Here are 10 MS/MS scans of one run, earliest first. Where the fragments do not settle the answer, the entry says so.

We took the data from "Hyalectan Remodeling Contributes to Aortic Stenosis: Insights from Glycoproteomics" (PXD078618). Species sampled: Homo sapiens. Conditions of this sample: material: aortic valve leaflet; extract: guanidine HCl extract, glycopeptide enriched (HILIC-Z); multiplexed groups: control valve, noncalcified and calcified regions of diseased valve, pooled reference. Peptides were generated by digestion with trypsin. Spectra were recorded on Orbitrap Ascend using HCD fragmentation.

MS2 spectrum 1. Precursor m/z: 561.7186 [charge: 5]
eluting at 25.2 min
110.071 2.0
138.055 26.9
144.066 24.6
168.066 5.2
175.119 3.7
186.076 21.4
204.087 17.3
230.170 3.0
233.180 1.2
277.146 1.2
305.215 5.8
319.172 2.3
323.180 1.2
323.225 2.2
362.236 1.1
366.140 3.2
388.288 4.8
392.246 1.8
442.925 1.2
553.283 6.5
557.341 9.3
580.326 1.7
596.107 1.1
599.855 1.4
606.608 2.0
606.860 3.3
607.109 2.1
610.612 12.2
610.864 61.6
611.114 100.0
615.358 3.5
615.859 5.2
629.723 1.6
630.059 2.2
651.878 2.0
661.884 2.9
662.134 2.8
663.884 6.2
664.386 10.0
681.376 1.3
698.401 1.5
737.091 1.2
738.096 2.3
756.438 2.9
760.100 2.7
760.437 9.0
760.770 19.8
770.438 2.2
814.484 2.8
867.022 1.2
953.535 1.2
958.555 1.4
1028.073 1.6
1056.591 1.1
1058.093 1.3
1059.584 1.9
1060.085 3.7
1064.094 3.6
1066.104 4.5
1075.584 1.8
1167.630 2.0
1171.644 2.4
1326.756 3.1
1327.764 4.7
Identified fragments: 175.12 y1 | 319.17 y3 | 553.28 y5 | 277.15 y5^2+ | 615.36 y8^2+ | 1326.76 y9 | 663.88 y9^2+ | 442.93 y9^3+ | 392.25 b1 | 580.33 b3 | 681.38 b4 | 557.34 b5^2+ | 629.72 b9^3+ | 138.06 HexNAc fragment oxonium | 144.07 HexNAc fragment oxonium | 168.07 HexNAc-2H2O oxonium | 186.08 HexNAc-H2O oxonium | 204.09 HexNAc oxonium | 366.14 HexHexNAc oxonium | 610.61 Y0^4+ | 814.48 internal FK(+304.21)PH | 110.07 imm H | 305.22 intact tag | 615.86 y8^2+ 13C | 630.06 b9^3+ 13C | 664.39 y9^2+ 13C | 1327.76 y9 13C
First choice: (+304.21)-SSTTK(+304.21)PPFK(+304.21)PHGSR with O-linked sugar of composition HexNAc1Hex1 (+365.132 Da) (unlocalised)
Certainty: 90%
Also possible: none close

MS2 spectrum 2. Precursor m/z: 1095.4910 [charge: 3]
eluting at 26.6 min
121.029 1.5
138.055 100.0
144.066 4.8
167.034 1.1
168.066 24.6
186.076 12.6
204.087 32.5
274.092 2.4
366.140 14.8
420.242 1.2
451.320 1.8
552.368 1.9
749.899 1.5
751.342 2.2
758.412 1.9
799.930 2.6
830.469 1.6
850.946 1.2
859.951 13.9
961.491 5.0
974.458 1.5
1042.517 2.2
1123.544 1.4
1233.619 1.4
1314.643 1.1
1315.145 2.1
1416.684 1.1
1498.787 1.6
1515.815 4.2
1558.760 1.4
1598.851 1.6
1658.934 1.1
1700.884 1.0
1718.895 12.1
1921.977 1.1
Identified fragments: 451.32 y1 | 552.37 y2 | 420.24 b1 | 751.34 b4 | 138.06 HexNAc fragment oxonium | 144.07 HexNAc fragment oxonium | 168.07 HexNAc-2H2O oxonium | 186.08 HexNAc-H2O oxonium | 204.09 HexNAc oxonium | 366.14 HexHexNAc oxonium | 758.41 Y0^2+ | 859.95 Y1^2+ | 961.49 Y2^2+ | 1042.52 Y3^2+ | 1123.54 Y4^2+ | 1515.82 Y0 | 1718.90 Y1 | 1921.98 Y2
First choice: (+304.21)-DSEDNVTK(+304.21) with an N-glycan of about 1769 Da, composition not settled
Certainty: 90%
Also possible: none close

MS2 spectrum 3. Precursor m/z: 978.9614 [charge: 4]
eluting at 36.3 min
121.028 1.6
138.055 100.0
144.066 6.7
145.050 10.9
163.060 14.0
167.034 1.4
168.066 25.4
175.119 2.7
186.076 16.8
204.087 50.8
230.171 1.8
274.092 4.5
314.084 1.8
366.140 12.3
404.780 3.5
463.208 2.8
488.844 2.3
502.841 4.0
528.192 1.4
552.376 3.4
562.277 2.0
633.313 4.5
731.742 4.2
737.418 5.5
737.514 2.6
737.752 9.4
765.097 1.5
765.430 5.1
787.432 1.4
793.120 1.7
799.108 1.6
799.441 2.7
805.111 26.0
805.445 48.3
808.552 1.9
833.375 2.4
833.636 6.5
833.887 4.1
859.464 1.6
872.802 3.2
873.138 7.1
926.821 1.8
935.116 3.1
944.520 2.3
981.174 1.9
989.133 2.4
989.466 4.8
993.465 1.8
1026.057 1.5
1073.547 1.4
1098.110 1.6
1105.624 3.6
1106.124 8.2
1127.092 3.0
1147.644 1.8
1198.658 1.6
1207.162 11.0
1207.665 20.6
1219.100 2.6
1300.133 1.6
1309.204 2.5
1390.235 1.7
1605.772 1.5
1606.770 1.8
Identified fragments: 175.12 y1 | 463.21 y3 | 562.28 y4 | 633.31 y5 | 993.47 y8 | 737.51 b1 | 808.55 b2 | 404.78 b2^2+ | 502.84 b4^2+ | 552.38 b5^2+ | 138.06 HexNAc fragment oxonium | 144.07 HexNAc fragment oxonium | 168.07 HexNAc-2H2O oxonium | 186.08 HexNAc-H2O oxonium | 204.09 HexNAc oxonium | 366.14 HexHexNAc oxonium | 528.19 Hex2HexNAc oxonium | 737.42 Y0^3+ | 805.11 Y1^3+ | 872.80 Y2^3+ | 926.82 Y3^3+ | 1105.62 Y0^2+ | 1207.16 Y1^2+ | 737.75 Y0^3+ 13C | 805.45 Y1^3+ 13C | 873.14 Y2^3+ 13C | 1106.12 Y0^2+ 13C | 1207.67 Y1^2+ 13C
First choice: (+304.21)-K(+304.21)APVVN(+1702.58)C(+57.02)SIAVC(+57.02)QR
Certainty: 90%
Also possible: none close

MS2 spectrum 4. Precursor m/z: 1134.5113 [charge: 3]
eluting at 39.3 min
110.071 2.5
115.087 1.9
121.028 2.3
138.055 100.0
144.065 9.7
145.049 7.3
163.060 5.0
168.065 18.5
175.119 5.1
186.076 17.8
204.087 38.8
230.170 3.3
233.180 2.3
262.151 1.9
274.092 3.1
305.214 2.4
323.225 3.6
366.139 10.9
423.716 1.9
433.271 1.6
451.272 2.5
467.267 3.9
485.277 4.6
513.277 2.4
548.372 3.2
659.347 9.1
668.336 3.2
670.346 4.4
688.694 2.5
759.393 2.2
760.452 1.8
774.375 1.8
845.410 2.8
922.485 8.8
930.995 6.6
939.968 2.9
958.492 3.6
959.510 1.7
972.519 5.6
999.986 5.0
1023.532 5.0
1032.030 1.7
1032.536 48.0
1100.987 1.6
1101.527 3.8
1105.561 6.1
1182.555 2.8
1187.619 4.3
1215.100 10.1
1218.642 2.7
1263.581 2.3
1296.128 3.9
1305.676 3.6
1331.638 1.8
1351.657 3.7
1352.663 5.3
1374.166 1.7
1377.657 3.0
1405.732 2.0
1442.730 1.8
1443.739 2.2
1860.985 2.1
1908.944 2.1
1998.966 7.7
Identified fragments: 175.12 y1 | 659.35 y5 | 774.38 y6 | 845.41 y7 | 958.49 y8 | 1105.56 y9 | 1218.64 y10 | 1305.68 y11 | 1442.73 y12 | 138.06 HexNAc fragment oxonium | 144.07 HexNAc fragment oxonium | 168.07 HexNAc-2H2O oxonium | 186.08 HexNAc-H2O oxonium | 204.09 HexNAc oxonium | 366.14 HexHexNAc oxonium | 688.69 Y1^3+ | 931.00 Y0^2+ | 1032.54 Y1^2+ | 1215.10 Y3^2+ | 1296.13 Y4^2+ | 1860.99 Y0 | 110.07 imm H | 305.21 intact tag | 1443.74 y12 13C
First choice: (+304.21)-NHSIFLADINQER with an N-glycan of about 1541 Da, composition not settled
Certainty: 90%
Also possible: none close

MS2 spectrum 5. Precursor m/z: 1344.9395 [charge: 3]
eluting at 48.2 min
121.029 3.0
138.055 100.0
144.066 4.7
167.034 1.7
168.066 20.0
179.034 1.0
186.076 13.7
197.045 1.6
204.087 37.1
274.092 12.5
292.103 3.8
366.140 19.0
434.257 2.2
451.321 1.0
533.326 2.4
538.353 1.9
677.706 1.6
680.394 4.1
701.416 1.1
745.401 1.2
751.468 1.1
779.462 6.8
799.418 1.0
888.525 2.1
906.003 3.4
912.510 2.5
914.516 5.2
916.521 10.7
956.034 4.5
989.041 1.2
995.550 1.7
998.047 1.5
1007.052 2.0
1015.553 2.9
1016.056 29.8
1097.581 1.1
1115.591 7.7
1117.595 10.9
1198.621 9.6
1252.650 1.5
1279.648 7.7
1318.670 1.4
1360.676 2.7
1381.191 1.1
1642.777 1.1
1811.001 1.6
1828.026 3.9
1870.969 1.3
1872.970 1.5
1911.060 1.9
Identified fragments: 451.32 y1 | 538.35 y2 | 701.42 y3 | 912.51 y5 | 434.26 b1 | 533.33 b2 | 680.39 b3 | 779.46 b4 | 916.52 b5 | 1360.68 b9-NH3 | 751.47 a4 | 888.53 a5 | 138.06 HexNAc fragment oxonium | 144.07 HexNAc fragment oxonium | 168.07 HexNAc-2H2O oxonium | 186.08 HexNAc-H2O oxonium | 204.09 HexNAc oxonium | 274.09 NeuAc-H2O oxonium | 292.10 NeuAc oxonium | 366.14 HexHexNAc oxonium | 677.71 Y1^3+ | 745.40 Y2^3+ | 799.42 Y3^3+ | 914.52 Y0^2+ | 1016.06 Y1^2+ | 1117.60 Y2^2+ | 1198.62 Y3^2+ | 1279.65 Y4^2+ | 1828.03 Y0
First choice: (+304.21)-EVFVHPN(+2204.77)YSK(+304.21)
Certainty: 90%
Also possible: none close

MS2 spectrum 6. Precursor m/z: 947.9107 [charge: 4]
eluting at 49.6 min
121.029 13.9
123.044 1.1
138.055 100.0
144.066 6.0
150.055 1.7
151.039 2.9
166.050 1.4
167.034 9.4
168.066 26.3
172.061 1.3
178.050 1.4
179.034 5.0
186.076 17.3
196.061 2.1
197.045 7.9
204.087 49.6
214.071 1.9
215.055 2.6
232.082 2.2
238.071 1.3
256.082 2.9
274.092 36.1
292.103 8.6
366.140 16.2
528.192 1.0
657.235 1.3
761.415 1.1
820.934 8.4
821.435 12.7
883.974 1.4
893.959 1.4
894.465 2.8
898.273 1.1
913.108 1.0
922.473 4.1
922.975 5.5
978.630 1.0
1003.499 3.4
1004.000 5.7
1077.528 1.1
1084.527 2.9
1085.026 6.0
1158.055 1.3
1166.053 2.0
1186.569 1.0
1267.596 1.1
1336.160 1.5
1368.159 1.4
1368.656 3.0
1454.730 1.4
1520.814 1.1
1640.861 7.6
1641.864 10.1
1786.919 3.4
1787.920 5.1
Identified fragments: no assignments
First choice: unidentified

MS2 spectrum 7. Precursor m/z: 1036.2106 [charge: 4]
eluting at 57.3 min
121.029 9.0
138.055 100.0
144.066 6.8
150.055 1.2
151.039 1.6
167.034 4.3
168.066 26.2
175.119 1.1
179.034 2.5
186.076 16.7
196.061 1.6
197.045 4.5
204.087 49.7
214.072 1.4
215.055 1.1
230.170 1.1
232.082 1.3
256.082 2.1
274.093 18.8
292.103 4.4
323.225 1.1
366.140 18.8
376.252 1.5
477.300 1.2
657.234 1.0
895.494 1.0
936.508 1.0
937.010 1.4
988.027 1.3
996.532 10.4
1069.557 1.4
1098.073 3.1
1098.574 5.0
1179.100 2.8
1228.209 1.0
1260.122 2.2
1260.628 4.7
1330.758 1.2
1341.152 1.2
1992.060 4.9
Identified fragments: 175.12 y1 | 376.25 b1 | 477.30 b2 | 1069.56 y11-NH3 | 138.06 HexNAc fragment oxonium | 144.07 HexNAc fragment oxonium | 168.07 HexNAc-2H2O oxonium | 186.08 HexNAc-H2O oxonium | 204.09 HexNAc oxonium | 274.09 NeuAc-H2O oxonium | 292.10 NeuAc oxonium | 366.14 HexHexNAc oxonium | 657.23 HexHexNAcNeuAc oxonium | 996.53 Y1^2+ | 1098.07 Y2^2+ | 1179.10 Y3^2+ | 1260.12 Y4^2+ | 1341.15 Y5^2+ | 1992.06 Y1 | 1098.57 Y2^2+ 13C | 1260.63 Y4^2+ 13C
First choice: (+304.21)-ATPEAAN(+2350.83)ASELAALR at M+2
Certainty: 90%
Also possible: none close

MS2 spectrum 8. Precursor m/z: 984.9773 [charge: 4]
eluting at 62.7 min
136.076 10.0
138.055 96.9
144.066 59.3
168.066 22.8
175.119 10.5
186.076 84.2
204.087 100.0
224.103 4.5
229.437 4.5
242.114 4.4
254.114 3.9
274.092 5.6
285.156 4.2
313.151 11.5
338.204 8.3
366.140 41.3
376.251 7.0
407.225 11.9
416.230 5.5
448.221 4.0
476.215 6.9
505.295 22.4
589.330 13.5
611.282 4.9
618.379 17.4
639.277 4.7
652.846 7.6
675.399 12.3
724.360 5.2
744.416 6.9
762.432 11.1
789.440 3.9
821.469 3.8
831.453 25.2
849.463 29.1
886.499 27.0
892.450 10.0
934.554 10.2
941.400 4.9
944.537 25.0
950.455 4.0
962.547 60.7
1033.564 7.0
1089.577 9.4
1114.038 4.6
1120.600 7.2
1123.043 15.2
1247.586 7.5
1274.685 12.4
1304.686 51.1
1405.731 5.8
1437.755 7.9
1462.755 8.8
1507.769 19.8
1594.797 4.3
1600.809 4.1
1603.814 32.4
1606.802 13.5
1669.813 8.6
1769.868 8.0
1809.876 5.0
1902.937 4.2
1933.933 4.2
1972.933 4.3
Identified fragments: 175.12 y1 | 589.33 y5 | 789.44 y7 | 886.50 y8 | 1033.56 y9 | 1120.60 y10 | 1304.69 y12 | 652.85 y12^2+ | 1405.73 y13 | 1462.76 y14 | 1606.80 y16 | 1769.87 y17 | 1123.04 y22^2+ | 376.25 b1 | 505.30 b2 | 618.38 b3 | 675.40 b4 | 762.43 b5 | 849.46 b6 | 962.55 b7 | 1274.69 b11 | 1437.76 b12 | 1600.81 b13 | 1902.94 b17 | 1114.04 y22-H2O^2+ | 744.42 b5-H2O | 831.45 b6-H2O | 944.54 b7-H2O | 821.47 a6 | 934.55 a7 | 138.06 HexNAc fragment oxonium | 144.07 HexNAc fragment oxonium | 168.07 HexNAc-2H2O oxonium | 186.08 HexNAc-H2O oxonium | 204.09 HexNAc oxonium | 366.14 HexHexNAc oxonium | 1603.81 Y0^2+ | 224.10 internal PSG-H2O | 242.11 internal PSG | 313.15 internal PSGA | 476.22 internal PSGAY | 639.28 internal PSGAYY | 136.08 imm Y
First choice: (+304.21)-AEIGSSLPSGAYYGSGTPSSFPTVSLVDR and O-linked sugar of composition HexNAc2Hex2 (+730.264 Da), position not fixed by the fragments
Certainty: 90%
Also possible: none close

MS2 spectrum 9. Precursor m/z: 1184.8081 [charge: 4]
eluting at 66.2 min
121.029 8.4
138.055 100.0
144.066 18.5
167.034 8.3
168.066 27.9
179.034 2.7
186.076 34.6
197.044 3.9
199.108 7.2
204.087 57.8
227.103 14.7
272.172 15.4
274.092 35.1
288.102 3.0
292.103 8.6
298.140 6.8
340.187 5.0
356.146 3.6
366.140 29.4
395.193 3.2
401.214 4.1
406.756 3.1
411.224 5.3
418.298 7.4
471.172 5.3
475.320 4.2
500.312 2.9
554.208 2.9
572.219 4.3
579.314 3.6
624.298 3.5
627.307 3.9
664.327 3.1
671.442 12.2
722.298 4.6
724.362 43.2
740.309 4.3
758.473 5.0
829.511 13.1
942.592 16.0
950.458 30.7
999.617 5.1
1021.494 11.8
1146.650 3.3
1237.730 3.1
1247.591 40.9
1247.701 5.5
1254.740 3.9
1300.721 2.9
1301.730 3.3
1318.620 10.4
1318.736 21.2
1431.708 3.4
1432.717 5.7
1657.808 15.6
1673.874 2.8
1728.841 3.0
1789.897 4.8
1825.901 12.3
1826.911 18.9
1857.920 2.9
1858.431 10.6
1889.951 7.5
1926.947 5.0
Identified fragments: 272.17 y2 | 401.21 y3 | 627.31 y5 | 724.36 y6 | 950.46 y8 | 1021.49 y9 | 1247.59 y11 | 624.30 y11^2+ | 1318.62 y12 | 1431.71 y13 | 1657.81 y15 | 1728.84 y16 | 1825.90 y17 | 1926.95 y18 | 418.30 b1 | 475.32 b2 | 671.44 b4 | 758.47 b5 | 829.51 b6 | 942.59 b7 | 999.62 b8 | 1146.65 b9 | 1247.70 b10 | 1318.74 b11 | 1673.87 b14 | 1889.95 b16 | 1254.74 b11-CH4SO | 1300.72 b11-H2O | 138.06 HexNAc fragment oxonium | 144.07 HexNAc fragment oxonium | 168.07 HexNAc-2H2O oxonium | 186.08 HexNAc-H2O oxonium | 204.09 HexNAc oxonium | 274.09 NeuAc-H2O oxonium | 292.10 NeuAc oxonium | 366.14 HexHexNAc oxonium | 1857.92 Y0^2+ | 199.11 internal TP | 227.10 internal PE | 298.14 internal APE | 340.19 internal PEL | 356.15 internal PEE | 395.19 internal PAPE | 411.22 internal APEL | 471.17 internal PEED | 572.22 internal PEEDT | 579.31 internal PAPELA | 1301.73 b11-H2O 13C | 1432.72 y13 13C | 1826.91 y17 13C | 1858.43 Y0^2+ 13C
First choice: (+304.21)-LGPVSALGM(+15.99)TAPEEDTPAPELAPEAPEPPEEPR and O-linked sugar of composition HexNAc2Hex2NeuAc1 (+1021.360 Da), position not fixed by the fragments
Certainty: 90%
Also possible: none close

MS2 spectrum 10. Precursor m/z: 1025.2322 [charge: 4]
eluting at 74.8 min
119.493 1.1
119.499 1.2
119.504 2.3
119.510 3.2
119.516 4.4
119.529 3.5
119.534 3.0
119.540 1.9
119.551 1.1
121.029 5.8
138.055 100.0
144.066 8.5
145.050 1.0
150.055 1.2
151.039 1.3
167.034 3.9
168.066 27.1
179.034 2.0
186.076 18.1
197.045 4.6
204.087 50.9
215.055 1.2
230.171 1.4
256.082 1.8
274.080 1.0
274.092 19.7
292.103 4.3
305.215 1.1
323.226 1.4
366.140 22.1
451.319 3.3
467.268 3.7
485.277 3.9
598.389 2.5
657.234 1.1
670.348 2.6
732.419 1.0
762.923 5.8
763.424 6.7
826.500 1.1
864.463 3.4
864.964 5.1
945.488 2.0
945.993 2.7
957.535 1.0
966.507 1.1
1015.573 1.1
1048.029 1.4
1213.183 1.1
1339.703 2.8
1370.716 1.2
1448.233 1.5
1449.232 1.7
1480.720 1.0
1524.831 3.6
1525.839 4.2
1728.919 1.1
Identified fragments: no assignments
First choice: unidentified